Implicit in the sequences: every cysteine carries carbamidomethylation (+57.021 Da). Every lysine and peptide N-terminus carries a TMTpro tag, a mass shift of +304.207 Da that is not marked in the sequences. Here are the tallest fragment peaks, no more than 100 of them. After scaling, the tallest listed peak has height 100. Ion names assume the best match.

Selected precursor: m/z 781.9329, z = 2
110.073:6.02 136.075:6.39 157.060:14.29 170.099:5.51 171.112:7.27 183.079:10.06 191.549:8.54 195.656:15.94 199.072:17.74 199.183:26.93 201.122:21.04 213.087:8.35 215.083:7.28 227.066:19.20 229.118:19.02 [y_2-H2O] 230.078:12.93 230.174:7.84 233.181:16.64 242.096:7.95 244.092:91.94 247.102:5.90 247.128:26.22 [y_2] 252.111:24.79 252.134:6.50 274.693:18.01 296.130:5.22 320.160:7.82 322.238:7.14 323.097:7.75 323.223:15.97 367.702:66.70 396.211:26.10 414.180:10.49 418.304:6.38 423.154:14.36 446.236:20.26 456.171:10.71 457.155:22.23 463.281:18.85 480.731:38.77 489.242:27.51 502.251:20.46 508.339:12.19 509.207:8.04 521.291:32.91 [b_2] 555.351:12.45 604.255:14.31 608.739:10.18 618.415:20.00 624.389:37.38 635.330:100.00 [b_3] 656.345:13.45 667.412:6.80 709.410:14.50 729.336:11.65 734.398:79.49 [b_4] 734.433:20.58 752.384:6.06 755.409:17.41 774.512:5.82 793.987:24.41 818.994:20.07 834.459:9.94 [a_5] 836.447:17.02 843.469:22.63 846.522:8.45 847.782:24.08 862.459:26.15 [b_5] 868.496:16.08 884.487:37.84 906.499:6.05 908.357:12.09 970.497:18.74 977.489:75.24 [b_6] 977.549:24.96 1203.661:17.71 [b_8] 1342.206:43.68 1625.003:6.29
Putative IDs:
1) SENVQDLLLLD | 99%
Molecular formula: C62[13C]7H116N14[15N]2O24
Theoretical neutral mass: 1561.8524 Da
Precursor mass error: -0.7 ppm
Matched intensity: 25%
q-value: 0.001

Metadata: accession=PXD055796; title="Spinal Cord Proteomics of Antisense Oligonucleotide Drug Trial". Sampled organism(s): Homo sapiens. Post-mortem spinal cord tissue from C9orf72 ALS patients treated with the antisense oligonucleotide BIIB078, untreated C9orf72 ALS cases and controls was profiled by global proteomics to assess target engagement and proteome changes. Samples were TMT-multiplexed in two batches, each fractionated offline by high-pH reversed-phase chromatography. Conditions of this sample: run type: fraction series; material: spinal cord tissue; extract: high-pH reversed-phase peptide fraction; fraction: 55. Digestion of the proteins employed trypsin. Tandem mass spectra were obtained on Orbitrap Astral by means of HCD fragmentation.